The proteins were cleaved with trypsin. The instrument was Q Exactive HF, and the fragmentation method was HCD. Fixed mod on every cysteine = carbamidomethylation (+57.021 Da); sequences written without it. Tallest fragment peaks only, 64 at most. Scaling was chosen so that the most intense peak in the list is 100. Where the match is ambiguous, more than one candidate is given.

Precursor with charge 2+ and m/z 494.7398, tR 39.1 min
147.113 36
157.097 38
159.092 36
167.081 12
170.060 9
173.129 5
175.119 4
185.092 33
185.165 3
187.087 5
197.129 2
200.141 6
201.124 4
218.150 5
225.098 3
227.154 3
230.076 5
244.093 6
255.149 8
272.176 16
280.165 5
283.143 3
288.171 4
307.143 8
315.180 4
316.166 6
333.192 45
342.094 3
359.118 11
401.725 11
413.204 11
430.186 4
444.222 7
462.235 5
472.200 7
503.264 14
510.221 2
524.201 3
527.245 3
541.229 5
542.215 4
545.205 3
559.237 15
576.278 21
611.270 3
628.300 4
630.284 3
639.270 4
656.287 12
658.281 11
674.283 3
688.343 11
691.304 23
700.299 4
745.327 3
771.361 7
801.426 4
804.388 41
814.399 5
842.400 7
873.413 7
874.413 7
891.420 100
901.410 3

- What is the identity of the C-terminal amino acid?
  Lysine, written K.

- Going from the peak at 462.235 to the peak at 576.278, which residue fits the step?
  The difference is 114.043, which corresponds to asparagine (N), residue mass 114.043.

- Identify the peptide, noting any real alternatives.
  PSLDNEWK, near certain, 99%

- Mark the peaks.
  y7 (891.42); y2 (333.19); y6 (804.39); a2 (157.10); Imm-W (159.09); y1 (147.11); b2 (185.09); y5 (691.30); y4 (576.28); b6 (656.29); b2-H2O (167.08); b4 (413.20); int DNE (359.12); int LDNE (472.20); y7-H2O 13C (874.41); y3-H2O (444.22); y7-H2O (873.41); int NE (244.09); y2-NH3 (316.17); b3-H2O (280.17); int DN (230.08); int SL-CO (173.13); y3 (462.24); int SL (201.12); y2-H2O (315.18); y5-NH3 (674.28); b5 (527.25); b5-NH3 (510.22)

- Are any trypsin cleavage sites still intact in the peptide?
  It has none.